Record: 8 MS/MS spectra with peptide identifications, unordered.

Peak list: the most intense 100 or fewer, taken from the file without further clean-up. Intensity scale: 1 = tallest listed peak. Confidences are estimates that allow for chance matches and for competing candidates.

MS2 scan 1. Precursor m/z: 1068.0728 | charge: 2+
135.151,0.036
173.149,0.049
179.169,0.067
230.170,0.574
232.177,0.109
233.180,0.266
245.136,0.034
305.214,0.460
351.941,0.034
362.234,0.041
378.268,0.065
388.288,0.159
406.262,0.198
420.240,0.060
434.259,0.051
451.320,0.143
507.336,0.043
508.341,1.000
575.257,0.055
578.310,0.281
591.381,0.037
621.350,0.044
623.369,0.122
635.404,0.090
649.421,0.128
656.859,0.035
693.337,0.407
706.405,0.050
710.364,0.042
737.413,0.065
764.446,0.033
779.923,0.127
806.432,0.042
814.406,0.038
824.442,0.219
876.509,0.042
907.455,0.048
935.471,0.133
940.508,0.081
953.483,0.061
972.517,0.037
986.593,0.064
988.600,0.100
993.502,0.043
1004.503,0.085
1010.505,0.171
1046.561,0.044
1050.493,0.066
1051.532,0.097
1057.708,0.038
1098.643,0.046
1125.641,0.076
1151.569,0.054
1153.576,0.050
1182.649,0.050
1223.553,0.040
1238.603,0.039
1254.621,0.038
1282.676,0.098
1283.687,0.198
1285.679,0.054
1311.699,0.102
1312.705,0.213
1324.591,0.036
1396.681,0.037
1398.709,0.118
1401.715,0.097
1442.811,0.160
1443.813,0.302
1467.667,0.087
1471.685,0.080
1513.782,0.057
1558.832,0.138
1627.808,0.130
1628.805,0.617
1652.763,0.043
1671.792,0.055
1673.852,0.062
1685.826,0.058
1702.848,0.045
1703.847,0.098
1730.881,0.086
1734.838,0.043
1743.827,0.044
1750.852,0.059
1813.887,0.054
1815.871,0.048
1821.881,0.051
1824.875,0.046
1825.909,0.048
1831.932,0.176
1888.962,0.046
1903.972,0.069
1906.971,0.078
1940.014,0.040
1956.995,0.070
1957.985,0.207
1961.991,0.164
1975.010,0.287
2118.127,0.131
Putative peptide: [TMTpro]-TGDDK[TMTpro]GESNDGK[TMTpro]
How sure: 0.99
Runners-up: none in contention
Precursor error: -0.6 ppm; Observed mass: 2134.131 Da; Order taken from the database: G2-D3
Fragment assignments:
451.320	y1
508.341	y2
623.369	y3
737.413	y4
824.442	y5
953.483	y6
1010.505	y7
1442.811	y8
406.262	b1
578.310	b3
693.337	b4
1125.641	b5
1182.649	b6
1311.699	b7
1627.808	b10
814.406	b10++
806.432	y5-H2O
935.471	y6-H2O
378.268	a1
706.405	K[TMTpro]GES internal
305.214	whole tag
135.151	tag reporter

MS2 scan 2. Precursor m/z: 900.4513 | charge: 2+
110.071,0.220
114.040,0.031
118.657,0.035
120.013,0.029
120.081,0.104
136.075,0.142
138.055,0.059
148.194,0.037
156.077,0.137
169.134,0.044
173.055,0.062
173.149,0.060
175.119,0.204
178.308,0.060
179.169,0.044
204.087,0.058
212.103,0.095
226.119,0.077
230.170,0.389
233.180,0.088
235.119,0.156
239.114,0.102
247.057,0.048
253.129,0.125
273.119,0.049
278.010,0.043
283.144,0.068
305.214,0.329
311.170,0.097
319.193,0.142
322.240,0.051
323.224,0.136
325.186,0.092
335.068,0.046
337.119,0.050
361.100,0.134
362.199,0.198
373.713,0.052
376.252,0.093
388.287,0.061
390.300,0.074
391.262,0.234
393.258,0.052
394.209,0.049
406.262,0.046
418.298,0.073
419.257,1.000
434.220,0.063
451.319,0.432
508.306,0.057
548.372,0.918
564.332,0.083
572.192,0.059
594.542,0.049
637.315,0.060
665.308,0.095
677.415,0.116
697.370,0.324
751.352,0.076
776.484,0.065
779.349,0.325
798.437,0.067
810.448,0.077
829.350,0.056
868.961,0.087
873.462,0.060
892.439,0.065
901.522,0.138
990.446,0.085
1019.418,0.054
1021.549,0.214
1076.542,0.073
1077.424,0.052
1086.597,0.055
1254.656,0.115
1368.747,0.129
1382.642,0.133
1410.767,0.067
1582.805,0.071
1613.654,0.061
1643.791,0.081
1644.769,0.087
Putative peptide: [+304.2071]-NPC[+45.9877]NPNLC[+45.9877]PK[+304.2071]
How sure: 0.90
Runners-up: none in contention
Observed mass: 1798.888 Da
Fragment assignments:
451.319	y1
548.372	y2
697.370	y3
810.448	y4
1021.549	y6
419.257	b1
665.308	b3
779.349	b4
990.446	b6
391.262	a1
637.315	a3
751.352	a4
325.186	PNL internal
361.100	PC[+45.9877]N internal
572.192	PC[+45.9877]NPN internal
305.214	whole tag

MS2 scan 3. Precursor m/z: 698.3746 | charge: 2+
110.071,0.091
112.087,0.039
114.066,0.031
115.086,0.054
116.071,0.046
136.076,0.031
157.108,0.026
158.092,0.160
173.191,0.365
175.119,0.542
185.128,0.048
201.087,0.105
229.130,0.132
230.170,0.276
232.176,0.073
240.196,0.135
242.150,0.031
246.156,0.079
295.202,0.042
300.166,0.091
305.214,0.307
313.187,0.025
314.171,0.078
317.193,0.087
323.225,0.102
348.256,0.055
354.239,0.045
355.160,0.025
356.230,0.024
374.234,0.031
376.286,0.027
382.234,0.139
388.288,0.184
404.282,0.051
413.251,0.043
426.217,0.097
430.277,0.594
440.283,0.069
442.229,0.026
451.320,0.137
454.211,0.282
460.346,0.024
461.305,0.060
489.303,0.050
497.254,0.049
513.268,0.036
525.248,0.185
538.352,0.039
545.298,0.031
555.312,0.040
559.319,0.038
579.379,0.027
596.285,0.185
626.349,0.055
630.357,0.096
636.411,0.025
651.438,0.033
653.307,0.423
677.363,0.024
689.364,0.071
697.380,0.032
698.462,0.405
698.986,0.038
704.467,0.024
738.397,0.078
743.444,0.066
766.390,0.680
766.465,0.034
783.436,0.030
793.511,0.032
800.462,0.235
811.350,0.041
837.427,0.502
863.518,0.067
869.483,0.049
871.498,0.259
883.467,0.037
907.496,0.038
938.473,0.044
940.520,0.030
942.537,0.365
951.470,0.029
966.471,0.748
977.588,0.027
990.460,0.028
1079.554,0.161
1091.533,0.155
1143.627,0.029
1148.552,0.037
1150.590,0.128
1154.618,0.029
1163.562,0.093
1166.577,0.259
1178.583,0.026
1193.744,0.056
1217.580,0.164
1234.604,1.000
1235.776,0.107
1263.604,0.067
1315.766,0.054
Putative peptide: [+304.2071]-C[+45.9877]AAGLAELAAR
How sure: 0.90
Runners-up: none in contention
Observed mass: 1394.735 Da
Fragment assignments:
175.119	y1
246.156	y2
317.193	y3
430.277	y4
559.319	y5
630.357	y6
743.444	y7
800.462	y8
871.498	y9
942.537	y10
454.211	b1
525.248	b2
596.285	b3
653.307	b4
766.390	b5
837.427	b6
966.471	b7
1079.554	b8
1150.590	b9
157.108	y1-H2O
158.092	y1-NH3
229.130	y2-NH3
300.166	y3-NH3
413.251	y4-NH3
783.436	y8-NH3
426.217	a1
497.254	a2
738.397	a5
938.473	a7
689.364	parent-H2O++
185.128	LA internal
201.087	AE internal
242.150	AGL internal
313.187	AAGL internal
314.171	LAE internal
112.087	imm. R-NH3
305.214	whole tag

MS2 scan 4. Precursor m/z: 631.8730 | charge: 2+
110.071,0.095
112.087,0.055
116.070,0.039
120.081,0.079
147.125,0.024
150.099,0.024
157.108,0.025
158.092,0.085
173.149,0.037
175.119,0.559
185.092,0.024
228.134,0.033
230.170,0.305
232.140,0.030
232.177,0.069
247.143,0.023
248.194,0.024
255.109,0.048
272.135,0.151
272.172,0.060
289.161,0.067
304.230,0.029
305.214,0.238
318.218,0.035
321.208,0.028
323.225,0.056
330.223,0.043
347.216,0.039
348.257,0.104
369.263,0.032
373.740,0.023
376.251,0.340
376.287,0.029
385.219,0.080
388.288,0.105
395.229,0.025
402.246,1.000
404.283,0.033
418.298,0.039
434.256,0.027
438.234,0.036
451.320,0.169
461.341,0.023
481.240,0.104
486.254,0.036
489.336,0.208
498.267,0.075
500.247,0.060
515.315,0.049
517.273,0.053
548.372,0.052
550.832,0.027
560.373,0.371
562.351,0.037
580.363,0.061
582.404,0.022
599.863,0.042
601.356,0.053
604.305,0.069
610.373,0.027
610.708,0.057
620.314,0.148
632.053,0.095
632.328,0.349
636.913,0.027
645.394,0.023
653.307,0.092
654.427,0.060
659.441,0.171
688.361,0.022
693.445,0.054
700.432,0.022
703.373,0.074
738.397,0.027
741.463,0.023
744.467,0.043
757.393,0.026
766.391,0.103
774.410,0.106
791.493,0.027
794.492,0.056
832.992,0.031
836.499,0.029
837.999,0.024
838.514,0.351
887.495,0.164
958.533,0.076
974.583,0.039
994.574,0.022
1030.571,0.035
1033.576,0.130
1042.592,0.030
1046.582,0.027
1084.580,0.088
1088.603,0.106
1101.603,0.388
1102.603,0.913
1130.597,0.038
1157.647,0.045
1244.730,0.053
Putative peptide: [TMTpro]-ALAVSDLNR
How sure: 0.99
Runners-up: none in contention
Precursor error: -0.0 ppm; Observed mass: 1261.731 Da; Order taken from the database: none
Fragment assignments:
175.119	y1
289.161	y2
402.246	y3
517.273	y4
604.305	y5
703.373	y6
774.410	y7
887.495	y8
376.251	b1
489.336	b2
560.373	b3
659.441	b4
974.583	b7
157.108	y1-H2O
158.092	y1-NH3
272.135	y2-NH3
385.219	y3-NH3
500.247	y4-NH3
348.257	a1
461.341	a2
112.087	imm. R-NH3
305.214	whole tag

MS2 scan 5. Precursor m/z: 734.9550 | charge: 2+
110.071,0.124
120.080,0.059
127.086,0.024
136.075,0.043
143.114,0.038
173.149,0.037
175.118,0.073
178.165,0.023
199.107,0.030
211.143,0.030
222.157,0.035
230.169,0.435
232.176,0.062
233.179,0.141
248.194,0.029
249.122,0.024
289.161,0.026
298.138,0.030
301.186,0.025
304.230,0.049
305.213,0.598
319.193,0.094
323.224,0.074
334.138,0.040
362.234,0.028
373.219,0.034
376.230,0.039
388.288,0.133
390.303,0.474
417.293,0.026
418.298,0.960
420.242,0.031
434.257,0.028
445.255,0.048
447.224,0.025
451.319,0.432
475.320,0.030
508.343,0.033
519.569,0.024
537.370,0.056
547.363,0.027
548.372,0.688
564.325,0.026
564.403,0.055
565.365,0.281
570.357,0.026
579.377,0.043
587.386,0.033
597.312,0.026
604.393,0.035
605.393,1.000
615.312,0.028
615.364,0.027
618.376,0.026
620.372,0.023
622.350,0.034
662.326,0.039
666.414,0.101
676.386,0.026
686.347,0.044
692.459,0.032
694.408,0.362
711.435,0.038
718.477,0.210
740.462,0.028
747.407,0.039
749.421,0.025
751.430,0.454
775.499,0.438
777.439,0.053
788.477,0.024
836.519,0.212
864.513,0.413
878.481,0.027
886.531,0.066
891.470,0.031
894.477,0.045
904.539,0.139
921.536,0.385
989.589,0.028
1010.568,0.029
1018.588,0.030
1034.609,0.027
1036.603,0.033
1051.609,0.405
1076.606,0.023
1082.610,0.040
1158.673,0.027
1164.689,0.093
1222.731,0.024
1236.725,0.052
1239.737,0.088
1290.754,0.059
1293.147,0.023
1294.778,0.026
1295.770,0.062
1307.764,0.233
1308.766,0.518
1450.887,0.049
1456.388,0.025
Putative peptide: [TMTpro]-IFEGLGPK[TMTpro]
How sure: 0.99
Runners-up: none in contention
Precursor error: +0.5 ppm; Observed mass: 1467.895 Da; Order taken from the database: none
Fragment assignments:
451.319	y1
548.372	y2
605.393	y3
718.477	y4
775.499	y5
904.539	y6
1051.609	y7
418.298	b1
565.365	b2
694.408	b3
751.430	b4
864.513	b5
921.536	b6
1018.588	b7
587.386	y3-H2O
886.531	y6-H2O
390.303	a1
537.370	a2
666.414	a3
836.519	a5
334.138	FEG internal
447.224	FEGL internal
120.080	imm. F
305.213	whole tag

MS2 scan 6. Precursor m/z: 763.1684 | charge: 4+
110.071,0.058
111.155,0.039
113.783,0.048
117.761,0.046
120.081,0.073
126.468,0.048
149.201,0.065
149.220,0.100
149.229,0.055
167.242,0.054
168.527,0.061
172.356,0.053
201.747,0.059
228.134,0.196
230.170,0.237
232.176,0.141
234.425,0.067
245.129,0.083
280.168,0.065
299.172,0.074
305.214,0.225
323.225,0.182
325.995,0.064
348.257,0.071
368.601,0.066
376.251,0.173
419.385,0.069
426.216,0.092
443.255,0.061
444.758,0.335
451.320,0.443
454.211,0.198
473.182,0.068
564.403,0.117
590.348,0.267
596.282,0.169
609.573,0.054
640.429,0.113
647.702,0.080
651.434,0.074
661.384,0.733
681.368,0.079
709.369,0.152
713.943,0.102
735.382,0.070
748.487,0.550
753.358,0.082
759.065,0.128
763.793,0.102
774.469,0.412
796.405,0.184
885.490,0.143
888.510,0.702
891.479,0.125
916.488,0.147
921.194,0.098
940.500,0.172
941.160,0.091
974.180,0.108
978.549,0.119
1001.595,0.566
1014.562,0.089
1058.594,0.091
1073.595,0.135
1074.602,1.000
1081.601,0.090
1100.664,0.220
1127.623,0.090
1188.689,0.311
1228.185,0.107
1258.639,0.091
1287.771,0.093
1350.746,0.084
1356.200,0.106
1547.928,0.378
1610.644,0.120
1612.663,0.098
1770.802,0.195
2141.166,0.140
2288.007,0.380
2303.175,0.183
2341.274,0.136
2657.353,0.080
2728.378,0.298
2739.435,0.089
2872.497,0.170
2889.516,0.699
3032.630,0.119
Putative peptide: [+304.2071]-AC[+45.9877]ALSIAESC[+45.9877]RPGDK[+304.2071]VPSIK[+304.2071]
How sure: 0.90
Runners-up: none in contention
Observed mass: 3048.644 Da
Fragment assignments:
451.320	y1
564.403	y2
651.434	y3
748.487	y4
640.429	y6++
647.702	y12+++
2141.166	y14
1127.623	y15++
2341.274	y16
376.251	b1
596.282	b3
709.369	b4
796.405	b5
1770.802	b14
2657.353	y19-NH3
891.479	b6-H2O
348.257	a1
305.214	whole tag

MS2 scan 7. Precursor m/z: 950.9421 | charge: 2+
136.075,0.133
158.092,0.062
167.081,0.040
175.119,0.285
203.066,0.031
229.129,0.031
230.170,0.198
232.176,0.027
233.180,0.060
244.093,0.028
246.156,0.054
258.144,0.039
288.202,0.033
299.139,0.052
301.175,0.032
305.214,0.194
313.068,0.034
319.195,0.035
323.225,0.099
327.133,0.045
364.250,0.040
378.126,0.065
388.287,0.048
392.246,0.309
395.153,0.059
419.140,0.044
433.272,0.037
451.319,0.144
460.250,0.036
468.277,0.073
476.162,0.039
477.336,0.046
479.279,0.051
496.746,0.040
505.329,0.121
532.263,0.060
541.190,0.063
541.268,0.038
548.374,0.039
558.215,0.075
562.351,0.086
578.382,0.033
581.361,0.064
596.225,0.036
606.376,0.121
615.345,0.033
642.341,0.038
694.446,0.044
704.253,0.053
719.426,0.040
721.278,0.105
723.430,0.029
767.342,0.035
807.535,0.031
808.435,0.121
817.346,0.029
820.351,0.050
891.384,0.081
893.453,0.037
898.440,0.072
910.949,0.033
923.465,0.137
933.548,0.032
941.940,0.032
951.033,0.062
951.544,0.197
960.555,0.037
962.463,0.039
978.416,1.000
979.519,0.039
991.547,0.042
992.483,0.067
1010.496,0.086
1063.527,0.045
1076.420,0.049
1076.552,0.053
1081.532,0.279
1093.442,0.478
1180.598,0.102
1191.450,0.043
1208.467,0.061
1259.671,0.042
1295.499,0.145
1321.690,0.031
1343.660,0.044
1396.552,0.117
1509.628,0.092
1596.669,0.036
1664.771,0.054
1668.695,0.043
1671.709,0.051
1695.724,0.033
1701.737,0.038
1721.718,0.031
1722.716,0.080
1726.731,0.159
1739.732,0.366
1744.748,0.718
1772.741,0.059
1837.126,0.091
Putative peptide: [+304.2071]-SLTSDDSAVYYC[+45.9877]AR
How sure: 0.90
Runners-up: none in contention
Observed mass: 1899.870 Da
Fragment assignments:
175.119	y1
246.156	y2
395.153	y3
558.215	y4
721.278	y5
820.351	y6
891.384	y7
978.416	y8
1093.442	y9
1208.467	y10
1295.499	y11
1396.552	y12
1509.628	y13
392.246	b1
505.329	b2
606.376	b3
808.435	b5
923.465	b6
1010.496	b7
1081.532	b8
1180.598	b9
1343.660	b10
158.092	y1-NH3
229.129	y2-NH3
378.126	y3-NH3
541.190	y4-NH3
704.253	y5-NH3
1076.420	y9-NH3
1191.450	y10-NH3
596.225	y10-NH3++
992.483	b7-H2O
1063.527	b8-H2O
364.250	a1
477.336	a2
578.382	a3
941.940	parent-H2O++
203.066	SD internal
258.144	SAV internal
299.139	YY-CO internal
313.068	YC[+45.9877] internal
327.133	YY internal
419.140	TSDD internal
136.075	imm. Y
305.214	whole tag

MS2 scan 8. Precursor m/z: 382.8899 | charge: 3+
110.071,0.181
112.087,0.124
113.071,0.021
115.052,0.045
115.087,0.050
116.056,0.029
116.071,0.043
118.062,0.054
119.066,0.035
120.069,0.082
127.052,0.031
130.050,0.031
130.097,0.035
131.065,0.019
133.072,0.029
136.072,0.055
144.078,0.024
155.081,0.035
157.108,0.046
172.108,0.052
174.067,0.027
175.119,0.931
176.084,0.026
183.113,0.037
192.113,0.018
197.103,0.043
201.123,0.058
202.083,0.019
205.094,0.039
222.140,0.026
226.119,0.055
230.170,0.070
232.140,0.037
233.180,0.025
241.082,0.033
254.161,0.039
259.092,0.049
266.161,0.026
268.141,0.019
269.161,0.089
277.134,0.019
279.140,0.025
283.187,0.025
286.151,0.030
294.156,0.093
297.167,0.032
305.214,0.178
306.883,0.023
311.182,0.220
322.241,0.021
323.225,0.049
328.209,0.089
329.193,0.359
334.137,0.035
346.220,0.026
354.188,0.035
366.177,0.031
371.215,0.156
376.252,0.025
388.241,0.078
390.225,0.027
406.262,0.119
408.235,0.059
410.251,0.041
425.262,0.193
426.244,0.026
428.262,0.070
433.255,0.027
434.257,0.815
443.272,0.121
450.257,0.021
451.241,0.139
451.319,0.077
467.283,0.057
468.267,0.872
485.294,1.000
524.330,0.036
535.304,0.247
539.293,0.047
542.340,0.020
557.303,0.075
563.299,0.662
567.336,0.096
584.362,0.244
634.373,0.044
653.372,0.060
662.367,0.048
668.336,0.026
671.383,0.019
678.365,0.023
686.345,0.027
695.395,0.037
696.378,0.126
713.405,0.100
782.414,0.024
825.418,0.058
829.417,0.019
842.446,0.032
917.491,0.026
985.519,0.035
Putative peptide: [TMTpro]-EEVPGRR
How sure: 0.98
Runners-up: none in contention
Precursor error: +0.1 ppm; Observed mass: 1145.648 Da; Order taken from the database: G5-R6
Fragment assignments:
175.119	y1
388.241	y3
485.294	y4
584.362	y5
713.405	y6
434.257	b1
563.299	b2
662.367	b3
157.108	y1-H2O
371.215	y3-NH3
467.283	y4-H2O
468.267	y4-NH3
567.336	y5-NH3
695.395	y6-H2O
696.378	y6-NH3
406.262	a1
535.304	a2
634.373	a3
155.081	PG internal
311.182	PGR internal
410.251	VPGR internal
112.087	imm. R-NH3
305.214	whole tag

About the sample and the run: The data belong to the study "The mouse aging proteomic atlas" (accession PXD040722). This sample is of Mus musculus origin. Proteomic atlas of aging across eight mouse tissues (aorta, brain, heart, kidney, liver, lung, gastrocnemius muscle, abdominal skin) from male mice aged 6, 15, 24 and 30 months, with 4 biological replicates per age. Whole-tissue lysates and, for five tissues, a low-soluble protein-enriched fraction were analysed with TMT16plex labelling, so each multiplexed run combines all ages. Proteins were proteolysed with trypsin. Which instrument? Orbitrap Fusion Lumos.